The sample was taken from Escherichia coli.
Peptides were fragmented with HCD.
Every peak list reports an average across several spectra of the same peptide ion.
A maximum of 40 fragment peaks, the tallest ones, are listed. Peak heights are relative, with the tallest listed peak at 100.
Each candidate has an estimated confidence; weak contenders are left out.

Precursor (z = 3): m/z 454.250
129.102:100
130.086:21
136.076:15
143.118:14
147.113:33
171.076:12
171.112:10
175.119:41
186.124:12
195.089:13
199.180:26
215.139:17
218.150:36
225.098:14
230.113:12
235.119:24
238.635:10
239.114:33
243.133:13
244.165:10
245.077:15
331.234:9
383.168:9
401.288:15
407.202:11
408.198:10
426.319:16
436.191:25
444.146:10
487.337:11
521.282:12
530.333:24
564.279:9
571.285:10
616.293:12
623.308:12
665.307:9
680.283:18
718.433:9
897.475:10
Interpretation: VATQMGNTAALKR (0.90)
Molecular formula: C56H101N19O18S
Calculated monoisotopic mass: 1359.7293 Da
Share of listed intensity explained: 12%
From protein: dTDP-fucosamine acetyltransferase (wecD, P27832)
Order not fixed by the main ion series: V1-A2, T3-A9, A10-K12
What each peak is: [(175.12, "y1"), (143.12, "a2"), (487.34, "y4"), (244.17, "y4++"), (171.11, "b2")]